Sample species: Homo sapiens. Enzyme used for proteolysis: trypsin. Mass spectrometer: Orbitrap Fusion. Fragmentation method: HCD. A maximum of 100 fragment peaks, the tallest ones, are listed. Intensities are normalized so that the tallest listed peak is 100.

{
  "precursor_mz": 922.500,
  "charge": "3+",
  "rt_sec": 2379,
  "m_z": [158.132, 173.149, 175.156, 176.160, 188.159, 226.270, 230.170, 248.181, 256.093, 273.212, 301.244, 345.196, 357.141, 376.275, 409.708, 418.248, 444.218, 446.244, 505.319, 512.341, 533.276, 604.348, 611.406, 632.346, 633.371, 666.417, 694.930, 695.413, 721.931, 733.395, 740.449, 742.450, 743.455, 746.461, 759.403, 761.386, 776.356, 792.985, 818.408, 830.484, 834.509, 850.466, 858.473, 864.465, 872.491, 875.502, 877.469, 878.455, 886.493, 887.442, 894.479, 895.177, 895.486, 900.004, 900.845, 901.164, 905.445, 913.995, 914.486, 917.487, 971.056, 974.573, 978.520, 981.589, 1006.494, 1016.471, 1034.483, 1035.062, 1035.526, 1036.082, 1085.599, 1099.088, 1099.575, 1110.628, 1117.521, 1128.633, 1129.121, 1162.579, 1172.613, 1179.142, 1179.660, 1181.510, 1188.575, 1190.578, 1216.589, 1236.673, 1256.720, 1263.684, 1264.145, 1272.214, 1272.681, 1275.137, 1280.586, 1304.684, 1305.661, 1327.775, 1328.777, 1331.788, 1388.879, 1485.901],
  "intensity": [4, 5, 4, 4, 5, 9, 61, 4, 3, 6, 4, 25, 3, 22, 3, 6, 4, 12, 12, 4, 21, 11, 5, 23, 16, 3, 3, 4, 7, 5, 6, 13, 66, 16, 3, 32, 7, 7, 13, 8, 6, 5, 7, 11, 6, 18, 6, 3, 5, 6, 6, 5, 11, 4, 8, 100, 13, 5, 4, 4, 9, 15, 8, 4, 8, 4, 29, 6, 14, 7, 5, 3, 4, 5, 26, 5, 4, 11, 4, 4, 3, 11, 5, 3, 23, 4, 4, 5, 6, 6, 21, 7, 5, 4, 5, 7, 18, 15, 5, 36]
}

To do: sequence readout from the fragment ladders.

The precursor is at m/z 922.500, its charge is 3+, and its neutral mass is 2764.478 Da.

y series, C-terminal end first, starting from the mass of water plus a proton (19.018):
y1 376.275: +357.257 = K(+229.16)
y2 505.319: +129.044 = E
y3 633.371: +128.052 = Q
y4 746.461: +113.090 = L/I
y5 875.502: +129.041 = E
y6 974.573: +99.071 = V
y? 1485.901: +511.328 = an open gap
Gap between the last y ion and the whole peptide (MH+): 1279.58 = an open gap

b-ion series, N-terminus onward, starting at 1.007 (a proton):
b1 345.196: +344.189 = D with the terminal +229.16
b2 446.244: +101.048 = T
b3 533.276: +87.032 = S
b4 632.346: +99.070 = V
b5 761.386: +129.040 = E
b6 818.408: +57.022 = G
b7 905.445: +87.037 = S
b8 1034.483: +129.038 = E
b9 1181.510: +147.027 = M(+15.99)
b10 1280.586: +99.076 = V

Putting the steps together: (+229.16)-DTSVEGSEM(+15.99)V[gap 511.328]VELQEK(+229.16). This is not a full sequence. L stands for leucine or isoleucine, which have the same mass.

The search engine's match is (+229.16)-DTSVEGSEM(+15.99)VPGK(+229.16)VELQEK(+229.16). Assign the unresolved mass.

511.328: PGK(+229.16), 511.332 by calculation
The whole peptide comes to 2764.477 Da, against 2764.478 measured.

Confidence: high, 99%
What each peak is:
- 230.170: cleaved tag
- 345.196: b1
- 376.275: y1
- 418.248: a2
- 446.244: b2
- 505.319: y2
- 512.341: internal-PGK(+229.16)
- 533.276: b3
- 604.348: a4
- 611.406: internal-VPGK(+229.16)
- 632.346: b4
- 633.371: y3
- 666.417: y7++
- 694.930: y8++
- 733.395: a5
- 740.449: internal-PGK(+229.16)VE
- 743.455: y9++
- 746.461: y4
- 761.386: b5
- 792.985: y10++
- 818.408: b6
- 858.473: y5-NH3
- 875.502: y5
- 901.164: precursor-CH4SO+++
- 905.445: b7
- 974.573: y6
- 1006.494: a8
- 1016.471: b8-H2O
- 1034.483: b8
- 1117.521: b9-CH4SO
- 1181.510: b9
- 1216.589: b10-CH4SO
- 1280.586: b10
- 1485.901: y9